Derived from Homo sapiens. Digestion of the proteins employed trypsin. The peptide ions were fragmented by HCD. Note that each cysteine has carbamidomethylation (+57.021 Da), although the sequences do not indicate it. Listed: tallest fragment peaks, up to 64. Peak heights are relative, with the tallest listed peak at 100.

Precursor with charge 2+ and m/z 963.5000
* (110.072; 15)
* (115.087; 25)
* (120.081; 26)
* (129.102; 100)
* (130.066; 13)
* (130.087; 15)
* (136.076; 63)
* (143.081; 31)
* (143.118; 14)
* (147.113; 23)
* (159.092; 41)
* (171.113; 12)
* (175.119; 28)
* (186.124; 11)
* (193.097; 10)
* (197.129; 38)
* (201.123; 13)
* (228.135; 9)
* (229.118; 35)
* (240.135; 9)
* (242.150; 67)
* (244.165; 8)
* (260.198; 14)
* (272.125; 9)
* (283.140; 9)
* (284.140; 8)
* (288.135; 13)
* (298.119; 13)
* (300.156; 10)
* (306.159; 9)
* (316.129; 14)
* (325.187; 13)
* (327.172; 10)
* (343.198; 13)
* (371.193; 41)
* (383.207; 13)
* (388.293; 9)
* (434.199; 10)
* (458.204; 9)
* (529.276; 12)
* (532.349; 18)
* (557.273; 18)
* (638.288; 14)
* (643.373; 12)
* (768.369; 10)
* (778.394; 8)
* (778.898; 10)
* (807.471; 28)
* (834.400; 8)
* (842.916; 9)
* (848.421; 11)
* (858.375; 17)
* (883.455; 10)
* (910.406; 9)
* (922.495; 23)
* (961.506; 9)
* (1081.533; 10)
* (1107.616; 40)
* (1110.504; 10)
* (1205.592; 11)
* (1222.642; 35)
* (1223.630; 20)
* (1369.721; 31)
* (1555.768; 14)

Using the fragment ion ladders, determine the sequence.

From precursor m/z 963.5000 and charge 2+, the neutral mass comes to 1924.985 Da.

The y series is read from the C-terminus and starts from water plus a proton (19.018):
y1 147.113: +128.095 = K
y2 260.198: +113.085 = L/I
y3 388.293: +128.095 = K
y5 532.349: +144.056 = a gap (could be G + S, in either order)
y7 807.471: +275.122 = a gap (could be F + Q, or K + M(+15.99), in either order)
y8 922.495: +115.024 = D
y10 1107.616: +185.121 = a gap (could be G + K, in either order)
y11 1222.642: +115.026 = D
y12 1369.721: +147.079 = F
From the final y ion to the whole peptide (MH+): 556.27 = a stretch that the mass alone does not identify

b ladder as read from the N-terminus, with a proton (1.007) as the base:
b2 143.081: +142.074 = perhaps A + A
b3 242.150: +99.069 = V
b4 371.193: +129.043 = E
b5 557.273: +186.080 = W

The steps fix [142.074]VEWFD[185.121]D[275.122][144.056]KLK, where a mass stands for residues that they leave open. Each L may be isoleucine.

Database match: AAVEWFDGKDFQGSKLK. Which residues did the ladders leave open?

142.074 = AA (calculated 142.074)
185.121 = GK (calculated 185.116)
275.122 = FQ (calculated 275.127)
144.056 = GS (calculated 144.053)
The peptide's calculated mass is 1924.968 Da.

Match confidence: probable
Explained peaks: y1 147.113, y2 260.198, y3 388.293, y5 532.349, y7 807.471, y8 922.495, y10 1107.616, y11 1222.642, y12 1369.721, y13 1555.768, y13^2 778.394, y14^2 842.916, b2 143.081, b3 242.150, b4 371.193, b5 557.273, y1-H2O 129.102, y1-NH3 130.087, y6-NH3 643.373, y14-NH3^2 834.400, y15-H2O^2 883.455, b8-H2O 858.375, a2 115.087, a4 343.198, a5 529.276, internal-AV-CO 143.118, internal-AV 171.113, internal-GK 186.124, internal-VE-CO 201.123, internal-VE 229.118, internal-EW-CO 288.135, internal-EW-H2O 298.119, internal-AVE 300.156, internal-EW 316.129, F immonium 120.081, W immonium 159.092, y13^2 isotope 778.898